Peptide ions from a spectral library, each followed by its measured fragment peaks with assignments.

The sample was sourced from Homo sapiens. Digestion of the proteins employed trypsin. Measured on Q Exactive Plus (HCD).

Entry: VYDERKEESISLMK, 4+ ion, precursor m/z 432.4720
120.081, 337
129.102, 555 y1-H2O
130.086, 293 y1-NH3
136.076, 999 imm(Y)
143.118, 154
147.113, 619 y1
171.114, 87
173.128, 450
175.119, 311
183.149, 116
197.128, 68
199.181, 135
201.124, 259
215.139, 94
227.176, 70
233.164, 269
235.144, 310 a2
263.141, 82 b2
278.152, 513 y2
362.027, 75
391.237, 122 y3
395.723, 115
410.734, 261
417.740, 104
422.728, 124
423.242, 128
423.748, 267
450.571, 97 y11+++
475.714, 92
478.269, 588 y4
480.245, 208
482.285, 99
490.225, 80
519.231, 70
534.822, 71
543.272, 313 y13+++
551.313, 96
553.266, 127
561.774, 485
586.291, 72
603.310, 477
611.315, 107
619.293, 96
637.327, 79
641.371, 106
642.376, 121
654.384, 73
661.836, 70
675.353, 122 y11++
675.843, 148
677.360, 151
678.387, 120 y6
693.359, 72
694.379, 70
708.391, 125
716.393, 72
732.869, 395 y12++
748.392, 91
759.363, 113
842.509, 911
874.386, 148
952.502, 79
987.468, 80
1037.444, 87
How sure: very high

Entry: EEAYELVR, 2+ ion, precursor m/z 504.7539
102.055, 30 a1
110.071, 40
120.081, 130
129.065, 27
129.102, 58
136.076, 683 imm(Y)
149.044, 57
159.113, 287
167.056, 26
167.080, 32
175.119, 278 y1
187.106, 39
195.073, 102
207.112, 184 int AY-CO
213.087, 112
223.156, 28
231.098, 260 a2
235.107, 44 int AY
241.082, 224 b2-H2O
257.160, 49 y2-NH3
259.092, 157 b2
265.117, 54 int YE-CO
272.171, 44
274.186, 183 y2
284.124, 67
293.113, 125 int YE
299.062, 97
301.058, 117
312.119, 118 b3-H2O
330.130, 34 b3
340.191, 61 y5++
342.156, 81
346.974, 28
359.028, 47
361.027, 32
364.150, 53 int EAY
373.219, 44
374.528, 36
387.271, 553 y3
400.985, 105
406.197, 43 int YEL
417.034, 90
418.996, 175
442.558, 66
442.893, 30
447.188, 72
475.183, 65 b4-H2O
486.305, 38
498.302, 146 y4-H2O
516.314, 974 y4
561.290, 57
589.794, 81
604.226, 28 b5-H2O
663.334, 105
679.377, 752 y5
710.392, 41
732.402, 30 y6-H2O
750.414, 999 y6
861.445, 37 y7-H2O
870.428, 98
871.426, 137
879.455, 79 y7
983.513, 51
984.505, 71
How sure: very high

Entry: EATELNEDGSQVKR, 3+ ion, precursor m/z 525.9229
100.894, 117
104.651, 128
106.690, 162
108.650, 159
110.857, 136
129.102, 425
136.076, 298
149.120, 169
155.082, 321
173.092, 485 a2
175.119, 508 y1
183.077, 355 b2-H2O
203.103, 289 int TE-CO
209.103, 268
231.098, 401 int TE
284.126, 388 b3-H2O
293.235, 235
337.699, 287 y6++
395.158, 571
395.215, 305 y7++
450.727, 352 y8-H2O++
477.237, 321
508.250, 468 y9-NH3++
516.761, 737 y9++
517.262, 785 y9++ 13C
564.797, 722
565.786, 388
573.299, 999 y10++
606.820, 232
628.816, 247 y11-H2O++
629.319, 254 y11-H2O++ 13C
638.317, 383
674.391, 439 y6
688.340, 379 y12++
738.871, 353
789.423, 682 y7
790.398, 270
819.407, 240
824.390, 244
918.465, 316 y8
How sure: very high